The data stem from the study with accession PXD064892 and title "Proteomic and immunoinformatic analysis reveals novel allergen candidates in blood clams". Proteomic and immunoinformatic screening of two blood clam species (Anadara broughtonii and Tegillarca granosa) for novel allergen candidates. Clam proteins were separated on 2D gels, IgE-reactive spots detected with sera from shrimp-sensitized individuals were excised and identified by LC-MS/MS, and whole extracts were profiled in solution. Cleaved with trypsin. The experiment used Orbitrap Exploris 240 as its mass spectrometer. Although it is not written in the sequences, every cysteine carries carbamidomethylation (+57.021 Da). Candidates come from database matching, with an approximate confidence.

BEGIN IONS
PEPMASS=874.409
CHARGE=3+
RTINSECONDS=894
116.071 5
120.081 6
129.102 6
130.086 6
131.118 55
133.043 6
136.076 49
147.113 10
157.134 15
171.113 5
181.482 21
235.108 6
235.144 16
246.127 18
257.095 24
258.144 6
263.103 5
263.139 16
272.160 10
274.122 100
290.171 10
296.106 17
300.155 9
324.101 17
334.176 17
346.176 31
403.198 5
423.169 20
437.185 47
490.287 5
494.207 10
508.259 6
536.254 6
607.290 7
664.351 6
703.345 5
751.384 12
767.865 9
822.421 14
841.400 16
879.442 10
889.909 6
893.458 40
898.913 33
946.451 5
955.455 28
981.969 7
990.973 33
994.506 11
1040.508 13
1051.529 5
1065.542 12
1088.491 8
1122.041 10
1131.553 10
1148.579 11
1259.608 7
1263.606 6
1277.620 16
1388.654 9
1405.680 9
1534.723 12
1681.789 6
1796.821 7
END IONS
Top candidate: LCYVALDFEQEMQTAASSSSLE[Methyl]K (90%)
Calculated mass: 2620.2037 Da | Bonds covered: 12 of 22 | Order not shown by the fragments: L1-C2, L6-Q13, S20-L21
Fragment annotation: 120.08 -> Imm-F; 129.10 -> y1-H2O; 130.09 -> y1-NH3; 133.04 -> Imm-C(cam); 136.08 -> Imm-Y; 147.11 -> y1; 246.13 -> a2; 272.16 -> y2-H2O; 274.12 -> b2; 290.17 -> y2; 300.16 -> internal ALD; 334.18 -> internal YVA; 403.20 -> y8-NH3++; 423.17 -> internal CYV; 437.19 -> b3; 490.29 -> y4; 494.21 -> internal CYVA; 508.26 -> a4; 536.25 -> b4; 607.29 -> b5; 664.35 -> y6; 751.38 -> y7; 822.42 -> y8; 893.46 -> y9; 994.51 -> y10